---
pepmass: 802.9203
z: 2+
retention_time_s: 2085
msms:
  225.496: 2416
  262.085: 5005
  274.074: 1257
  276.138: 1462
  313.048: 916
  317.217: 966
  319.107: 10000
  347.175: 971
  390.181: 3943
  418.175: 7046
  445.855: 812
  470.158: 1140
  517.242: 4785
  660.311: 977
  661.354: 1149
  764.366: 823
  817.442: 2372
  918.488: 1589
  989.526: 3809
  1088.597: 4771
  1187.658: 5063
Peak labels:
317.217,y(3) +IGK
661.354,y(6) +NTE
817.442,y(8) +GV
918.488,y(9) +T
989.526,y(10) +A
1088.597,y(11) +V
1187.658,y(12) +V
262.085,b(2) +(carb)-AM(ox)
319.107,b(3) +G
418.175,b(4) +V
517.242,b(5) +V
390.181,a(4)
Ranking:
  (carb)-AM(ox)GVVVATGVNTEIGK | 90%
Mods: carbamylation on the N-terminus and oxidation on M2 | Molecular formula: C67H117N19O24S | Share of listed intensity explained: 82% | Cleavages seen: 9 of 15 | Source protein: Sarcoplasmic/endoplasmic reticulum calcium ATPase 2 (Atp2a2, O55143) | Protein positions: 219-234

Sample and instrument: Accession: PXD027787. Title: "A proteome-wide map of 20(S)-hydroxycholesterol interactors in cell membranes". The sample under study is from Mus musculus. Experimental condition: strain: NIH3T3; material: cell lysate; extract: biotinylated 20(S)-hydroxycholesterol probe pulldown. Protease for the digest: trypsin. Fragmented using HCD.